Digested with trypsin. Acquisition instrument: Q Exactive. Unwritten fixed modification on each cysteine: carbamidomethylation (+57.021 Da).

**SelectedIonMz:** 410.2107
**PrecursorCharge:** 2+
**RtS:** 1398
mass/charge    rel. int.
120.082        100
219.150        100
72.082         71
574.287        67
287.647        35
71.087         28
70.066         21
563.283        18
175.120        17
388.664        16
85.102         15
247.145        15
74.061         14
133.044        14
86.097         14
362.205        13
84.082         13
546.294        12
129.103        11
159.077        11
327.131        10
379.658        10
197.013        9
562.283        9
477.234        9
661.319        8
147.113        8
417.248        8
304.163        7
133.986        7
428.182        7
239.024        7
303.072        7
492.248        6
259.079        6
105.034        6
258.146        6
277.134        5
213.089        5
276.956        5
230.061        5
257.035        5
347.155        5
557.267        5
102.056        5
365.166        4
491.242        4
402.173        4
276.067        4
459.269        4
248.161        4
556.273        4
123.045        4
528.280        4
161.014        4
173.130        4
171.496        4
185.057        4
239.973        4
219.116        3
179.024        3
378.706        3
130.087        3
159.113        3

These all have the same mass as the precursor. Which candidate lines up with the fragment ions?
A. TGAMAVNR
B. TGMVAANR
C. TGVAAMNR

Chosen: C (TGVAAMNR). b and y ions matched: 3 for A, 2 for B and 5 for C.

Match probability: 0.90
Peak assignments: imm. V at 72.082, y1 at 175.120, a1 at 74.061, b2 at 159.077, y5 at 562.283, b3 at 258.146, y4 at 491.242